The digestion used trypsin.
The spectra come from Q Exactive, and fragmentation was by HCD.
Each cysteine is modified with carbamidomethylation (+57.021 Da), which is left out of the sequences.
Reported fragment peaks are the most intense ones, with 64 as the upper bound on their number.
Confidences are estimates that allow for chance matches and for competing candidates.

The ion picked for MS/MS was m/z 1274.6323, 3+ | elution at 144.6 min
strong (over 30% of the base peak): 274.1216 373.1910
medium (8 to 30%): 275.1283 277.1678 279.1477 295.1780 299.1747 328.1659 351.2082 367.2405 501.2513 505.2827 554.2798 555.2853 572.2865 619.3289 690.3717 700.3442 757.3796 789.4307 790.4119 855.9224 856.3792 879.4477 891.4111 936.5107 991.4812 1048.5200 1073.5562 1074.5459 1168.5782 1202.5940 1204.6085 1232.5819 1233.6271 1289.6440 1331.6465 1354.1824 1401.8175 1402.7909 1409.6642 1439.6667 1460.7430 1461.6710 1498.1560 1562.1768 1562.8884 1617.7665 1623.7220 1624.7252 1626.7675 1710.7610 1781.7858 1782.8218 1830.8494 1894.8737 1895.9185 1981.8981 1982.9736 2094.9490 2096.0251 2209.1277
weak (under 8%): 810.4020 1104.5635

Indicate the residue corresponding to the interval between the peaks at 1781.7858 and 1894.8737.
The gap equals 113.0879 and corresponds to leucine or isoleucine (L/I), which has a residue mass of 113.0841.

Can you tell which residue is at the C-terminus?
That is lysine (K).

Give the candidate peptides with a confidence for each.
SWVQAQGACQELGAQLLSLASYEEEHFVANMLNK
Probability correct: 99%

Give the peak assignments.
b(2) 274.1216; VQA internal 299.1747; b(3) 373.1910; b(4) 501.2513; y(4) 505.2827; b(5)-H2O 554.2798; b(5) 572.2865; y(5) 619.3289; y(6) 690.3717; b(6) 700.3442; y(7) 789.4307; b(8)-H2O 810.4020; y(15)++ 891.4111; y(8) 936.5107; y(17)++ 991.4812; y(9) 1073.5562; y(19)++ 1104.5635; y(20)++ 1168.5782; y(10) 1202.5940; y(11) 1331.6465; y(13) 1623.7220; y(13) iso1 1624.7252; y(14) 1710.7610; y(15) 1781.7858; y(16) 1894.8737; y(17) 1981.8981

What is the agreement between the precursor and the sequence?
The deviation from the calculated m/z of 1274.6136 is +14.7 ppm.